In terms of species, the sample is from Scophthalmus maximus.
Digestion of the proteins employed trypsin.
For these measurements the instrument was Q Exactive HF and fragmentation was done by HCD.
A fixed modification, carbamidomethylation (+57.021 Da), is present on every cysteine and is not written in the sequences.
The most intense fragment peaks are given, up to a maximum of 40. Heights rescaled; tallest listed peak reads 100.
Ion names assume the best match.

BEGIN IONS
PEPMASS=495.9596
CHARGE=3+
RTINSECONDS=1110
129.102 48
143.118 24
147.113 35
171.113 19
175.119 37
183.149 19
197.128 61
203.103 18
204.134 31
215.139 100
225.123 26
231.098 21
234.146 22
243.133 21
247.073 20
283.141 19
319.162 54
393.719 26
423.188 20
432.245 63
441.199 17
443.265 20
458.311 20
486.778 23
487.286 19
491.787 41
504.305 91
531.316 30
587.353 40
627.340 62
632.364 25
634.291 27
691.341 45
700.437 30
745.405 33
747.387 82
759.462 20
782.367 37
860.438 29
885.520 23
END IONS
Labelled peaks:
y1 175.119
y4 458.311
y5 587.353
y6 700.437
y8 885.520
y8++ 443.265
y9++ 491.787
b4 504.305
b7++ 393.719
b4-NH3 487.286
int(PGQ) 283.141
Top candidate: LRPHPGQIEVALR (very high, 99%)
Mods: none; Monoisotopic mass: 1484.8576 Da; Mass error: -0.4 ppm; Neutral mass: 1484.857 Da; Order not shown by the fragments: L1-H4, G6-Q7, V10-L12